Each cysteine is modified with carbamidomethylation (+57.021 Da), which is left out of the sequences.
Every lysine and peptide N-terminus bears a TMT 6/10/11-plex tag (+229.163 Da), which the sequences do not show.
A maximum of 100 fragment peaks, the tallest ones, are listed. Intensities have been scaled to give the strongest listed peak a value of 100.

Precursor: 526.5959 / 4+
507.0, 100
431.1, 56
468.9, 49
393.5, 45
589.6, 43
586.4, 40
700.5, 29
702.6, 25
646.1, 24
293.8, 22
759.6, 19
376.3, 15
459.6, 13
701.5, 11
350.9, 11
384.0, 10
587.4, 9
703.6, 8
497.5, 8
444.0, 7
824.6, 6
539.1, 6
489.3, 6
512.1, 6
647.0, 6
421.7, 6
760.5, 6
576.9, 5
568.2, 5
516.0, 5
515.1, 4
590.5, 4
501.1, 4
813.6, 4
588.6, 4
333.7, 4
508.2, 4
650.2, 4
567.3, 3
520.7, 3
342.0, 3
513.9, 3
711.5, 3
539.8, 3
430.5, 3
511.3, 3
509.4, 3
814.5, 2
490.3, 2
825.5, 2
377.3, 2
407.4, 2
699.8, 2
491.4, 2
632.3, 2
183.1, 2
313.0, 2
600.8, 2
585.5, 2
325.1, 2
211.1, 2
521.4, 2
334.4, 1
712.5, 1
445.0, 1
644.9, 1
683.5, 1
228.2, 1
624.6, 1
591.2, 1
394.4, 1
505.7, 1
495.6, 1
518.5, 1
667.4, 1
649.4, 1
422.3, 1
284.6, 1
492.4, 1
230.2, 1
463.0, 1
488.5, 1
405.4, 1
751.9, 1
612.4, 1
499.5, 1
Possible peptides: {"VVTKPGHIINPIK": "99%"}
Precursor mass error: -0.2 ppm
Share of listed intensity explained: 72%
Backbone bonds with an ion: 6 of 12
Source protein: U3 small nucleolar RNA-associated protein 14 homolog A (UTP14A, Q9BVJ6)
Location: 721-733
Species: Homo sapiens
Measured neutral mass: 2102.354 Da
Order taken from the database: V1-H7
Matched peaks:
  376.3 y1
  489.3 y2
  586.4 y3
  293.8 y3++
  700.5 y4
  350.9 y4++
  813.6 y5
  589.6 b7++
  393.5 b7+++
  646.1 b8++
  431.1 b8+++
  702.6 b9++
  468.9 b9+++
  759.6 b10++
  507.0 b10+++
  377.3 y1 iso1
  490.3 y2 iso1
  587.4 y3 iso1
  701.5 y4 iso1
  814.5 y5 iso1

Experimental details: Material from Homo sapiens was analysed. Cleavage enzyme: trypsin. Acquired on Orbitrap Fusion with CID. Expect fragment mass errors of up to 0.5 m/z.